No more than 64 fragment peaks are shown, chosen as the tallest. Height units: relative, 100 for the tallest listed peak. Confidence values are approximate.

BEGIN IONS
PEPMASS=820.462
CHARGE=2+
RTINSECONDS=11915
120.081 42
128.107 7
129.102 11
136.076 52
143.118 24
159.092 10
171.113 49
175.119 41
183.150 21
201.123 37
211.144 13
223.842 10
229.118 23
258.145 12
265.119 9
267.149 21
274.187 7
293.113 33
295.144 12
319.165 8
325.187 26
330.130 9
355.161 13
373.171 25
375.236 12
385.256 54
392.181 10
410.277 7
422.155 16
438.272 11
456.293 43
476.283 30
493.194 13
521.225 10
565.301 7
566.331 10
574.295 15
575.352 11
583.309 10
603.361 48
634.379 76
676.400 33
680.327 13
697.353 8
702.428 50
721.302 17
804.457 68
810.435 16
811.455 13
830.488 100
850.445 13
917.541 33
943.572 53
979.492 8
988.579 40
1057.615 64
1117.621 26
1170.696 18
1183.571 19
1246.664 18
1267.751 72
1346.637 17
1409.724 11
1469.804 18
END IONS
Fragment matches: 175.119 (y1); 385.256 (y3); 456.293 (y4); 603.361 (y5); 702.428 (y6); 830.488 (y7); 943.572 (y8); 1057.615 (y9); 1170.696 (y10); 1267.751 (y11); 634.379 (y11++); 1469.804 (y13); 171.113 (b2); 258.145 (b3); 373.171 (b4); 583.309 (b6); 697.353 (b7); 810.435 (b8); 355.161 (b4-H2O); 565.301 (b6-H2O); 680.327 (b7-NH3); 143.118 (a2); 811.455 (prec-H2O++); 183.150 (internal PL-CO); 211.144 (internal PL); 325.187 (internal PLN); 438.272 (internal PLNI); 566.331 (internal PLNIQ); 120.081 (immonium F)
Interpretation: VASDPLNIQVFAPIR
Probability: 0.99
Mods: none; Molecular formula: C75H122N20O21; Theoretical neutral mass: 1638.9093 Da
Probable co-eluting peptide: DIYEEAIQTVTTVR/2 at m/z 819.42, with 229.118 (b2); 274.187 (y2); 375.236 (y3); 392.181 (b3); 476.283 (y4); 521.225 (b4); 575.352 (y5); 676.400 (y6); 721.302 (b6); 804.457 (y7); 917.541 (y8); 988.579 (y9); 1117.621 (y10); 1246.664 (y11); 1409.724 (y12)

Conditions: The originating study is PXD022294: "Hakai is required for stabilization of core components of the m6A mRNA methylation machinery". The sample is from Drosophila melanogaster. Recorded for this sample: strain: S2R+; material: cells; genotype: control knockdown (lacZ dsRNA). The peptides result from digestion with trypsin. The measurements used Q Exactive Plus as the mass spectrometer and HCD for fragmentation.